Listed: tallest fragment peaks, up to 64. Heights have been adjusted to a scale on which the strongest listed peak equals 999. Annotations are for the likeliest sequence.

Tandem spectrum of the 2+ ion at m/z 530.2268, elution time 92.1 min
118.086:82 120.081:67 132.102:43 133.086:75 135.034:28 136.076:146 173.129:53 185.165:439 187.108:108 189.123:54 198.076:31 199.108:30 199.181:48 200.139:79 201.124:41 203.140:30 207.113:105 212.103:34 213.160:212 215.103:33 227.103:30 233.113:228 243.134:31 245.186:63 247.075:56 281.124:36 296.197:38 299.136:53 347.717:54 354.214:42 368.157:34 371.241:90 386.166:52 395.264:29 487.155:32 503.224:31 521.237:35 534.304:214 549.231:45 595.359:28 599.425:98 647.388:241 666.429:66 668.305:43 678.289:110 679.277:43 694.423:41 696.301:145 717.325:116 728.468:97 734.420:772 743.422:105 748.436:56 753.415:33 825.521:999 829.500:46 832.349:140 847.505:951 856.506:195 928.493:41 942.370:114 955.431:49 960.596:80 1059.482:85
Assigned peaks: 118.086: y1+ | 233.113: y2+ | 299.136: b3+ | 386.166: b4+ | 549.231: b5+ | 696.301: b6+ | 942.370: b8+ | 215.103: y2-H2O+ | 281.124: b3-H2O+ | 368.157: b4-H2O+ | 678.289: b6-H2O+ | 679.277: b6-NH3+ | 521.237: a5+ | 668.305: a6+ | 120.081: immonium F | 136.076: immonium Y
Candidate: SPNSYFMDV, 99%
Mods: none; Molecular formula: C47H66N10O16S; Calculated monoisotopic mass: 1058.4379 Da; Mass error: +1.1 ppm; Observed mass: 1058.439 Da

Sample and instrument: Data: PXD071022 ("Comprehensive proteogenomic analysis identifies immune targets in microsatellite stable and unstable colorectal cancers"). Sample from Homo sapiens. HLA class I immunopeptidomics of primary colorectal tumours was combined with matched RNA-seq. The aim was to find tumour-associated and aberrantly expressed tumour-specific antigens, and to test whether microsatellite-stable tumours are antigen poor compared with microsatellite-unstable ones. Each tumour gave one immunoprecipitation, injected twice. Sample details: material: primary tumor tissue (large intestine); clinical group: mucinous adenocarcinoma; extract: HLA class I peptides (W6/32 immunoprecipitation). The peptides went into the measurement without being digested by a protease. Measured on Orbitrap Ascend.